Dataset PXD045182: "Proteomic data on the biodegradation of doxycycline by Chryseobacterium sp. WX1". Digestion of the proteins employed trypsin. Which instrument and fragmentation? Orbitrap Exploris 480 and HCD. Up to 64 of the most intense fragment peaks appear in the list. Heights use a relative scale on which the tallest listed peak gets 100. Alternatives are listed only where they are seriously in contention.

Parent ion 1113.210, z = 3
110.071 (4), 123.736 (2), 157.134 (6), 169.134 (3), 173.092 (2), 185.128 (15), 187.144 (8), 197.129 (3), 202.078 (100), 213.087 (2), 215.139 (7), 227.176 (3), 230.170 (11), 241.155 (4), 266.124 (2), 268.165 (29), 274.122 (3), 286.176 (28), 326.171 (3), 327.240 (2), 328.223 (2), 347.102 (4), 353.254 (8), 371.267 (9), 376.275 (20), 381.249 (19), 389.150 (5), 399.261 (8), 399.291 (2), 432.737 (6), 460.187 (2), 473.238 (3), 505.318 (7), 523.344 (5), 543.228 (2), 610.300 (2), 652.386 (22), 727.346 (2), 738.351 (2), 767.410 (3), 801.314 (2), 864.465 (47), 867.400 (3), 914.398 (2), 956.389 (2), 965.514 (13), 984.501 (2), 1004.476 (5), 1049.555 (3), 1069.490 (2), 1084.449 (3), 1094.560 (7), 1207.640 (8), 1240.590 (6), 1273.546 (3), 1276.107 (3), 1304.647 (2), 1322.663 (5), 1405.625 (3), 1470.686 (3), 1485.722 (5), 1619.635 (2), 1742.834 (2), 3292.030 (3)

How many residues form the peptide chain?
Length: 26 residues.

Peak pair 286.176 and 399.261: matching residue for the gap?
The gap equals 113.085 and corresponds to leucine or isoleucine (L/I), which has a residue mass of 113.084.

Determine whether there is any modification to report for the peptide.
Yes. Present: carbamidomethylation on C6 and a TMT 6/10/11-plex tag on K26.

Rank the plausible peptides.
LATIIC[Carbamidomethyl]DAPVEFHQEQYDLETPDFEK[TMT6plex] - high, 99%

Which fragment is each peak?
376.275: y1 | 505.318: y2 | 652.386: y3 | 767.410: y4 | 864.465: y5 | 432.737: y5^2+ | 965.514: y6 | 1094.560: y7 | 1207.640: y8 | 1322.663: y9 | 1485.722: y10 | 1742.834: y12 | 1004.476: y14^2+ | 1240.590: y18^2+ | 1276.107: y19^2+ | 185.128: b2 | 286.176: b3 | 399.261: b4 | 1304.647: y9-H2O | 1069.490: y15-NH3^2+ | 268.165: b3-H2O | 381.249: b4-H2O | 157.134: a2 | 371.267: a4 | 169.134: PV-CO internal | 173.092: AT internal | 187.144: TI-CO internal | 197.129: PV internal | 213.087: PD internal | 215.139: TI internal | 227.176: II internal | 266.124: HQ internal | 274.122: IC[Carbamidomethyl] internal | 326.171: PVE internal | 328.223: TII internal | 347.102: C[Carbamidomethyl]DA internal | 389.150: IC[Carbamidomethyl]D internal | 460.187: IC[Carbamidomethyl]DA internal | 473.238: PVEF internal | 610.300: PVEFH internal | 738.351: PVEFHQ internal | 110.071: imm. H | 230.170: intact tag

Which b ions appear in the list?
b2, b3 and b4.

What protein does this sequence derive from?
DNA polymerase I (polA, A0A1N7N7J1, Chryseobacterium gambrini), residues 252 to 277 (shared; other genes: 1).

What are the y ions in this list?
y1, y2, y3, y4, y5, y6, y7, y8, y9, y10, y12, y14, y18 and y19.

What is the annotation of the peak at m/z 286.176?
The ion observed at m/z 286.176 is b3. It represents the first 3 residues (LAT), charge 1+.